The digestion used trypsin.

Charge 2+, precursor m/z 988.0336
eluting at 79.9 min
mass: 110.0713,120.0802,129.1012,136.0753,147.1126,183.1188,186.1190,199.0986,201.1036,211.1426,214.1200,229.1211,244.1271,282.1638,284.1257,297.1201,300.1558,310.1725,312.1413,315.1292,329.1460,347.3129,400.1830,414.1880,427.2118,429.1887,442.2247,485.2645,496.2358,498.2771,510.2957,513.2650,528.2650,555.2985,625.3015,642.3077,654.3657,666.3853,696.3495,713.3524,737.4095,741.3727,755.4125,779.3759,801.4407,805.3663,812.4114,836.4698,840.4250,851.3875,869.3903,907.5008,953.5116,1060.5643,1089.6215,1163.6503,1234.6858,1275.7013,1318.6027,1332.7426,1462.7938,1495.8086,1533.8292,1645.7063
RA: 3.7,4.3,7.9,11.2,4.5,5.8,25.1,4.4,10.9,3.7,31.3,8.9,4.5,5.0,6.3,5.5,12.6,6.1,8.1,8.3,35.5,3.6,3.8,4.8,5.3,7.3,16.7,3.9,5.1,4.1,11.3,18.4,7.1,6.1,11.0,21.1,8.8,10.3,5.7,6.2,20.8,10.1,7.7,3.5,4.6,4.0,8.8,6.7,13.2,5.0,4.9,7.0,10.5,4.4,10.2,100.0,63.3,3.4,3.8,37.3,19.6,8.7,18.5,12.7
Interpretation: NVDLAEVAPILCAGVTVYK
Reliability: 0.99
Other contenders: none
Mods: none | Chemical formula: C89H147N21O27S | Precursor error: +1.5 ppm | Intensity explained: 62% | Cleavages seen: 14 of 18 | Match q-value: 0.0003 | Neutral mass: 1974.053 Da | Residues the ladder does not order: N1-V2, P9-I10, G14-V15, T16-V17
Identified fragments: 129.1012 -> y1-H2O; 136.0753 -> immonium Y; 147.1126 -> y1; 211.1426 -> int. PI; 214.1200 -> b2; 300.1558 -> int. DLA; 310.1725 -> y2; 329.1460 -> b3; 442.2247 -> b4; 496.2358 -> b5-NH3; 498.2771 -> int. PILCA; 510.2957 -> y4; 513.2650 -> b5; 555.2985 -> int. PILCAG; 642.3077 -> b6; 666.3853 -> y6; 737.4095 -> y7; 741.3727 -> b7; 812.4114 -> b8; 840.4250 -> y8; 953.5116 -> y9; 1163.6503 -> y11; 1234.6858 -> y12; 1462.7938 -> y14; 1533.8292 -> y15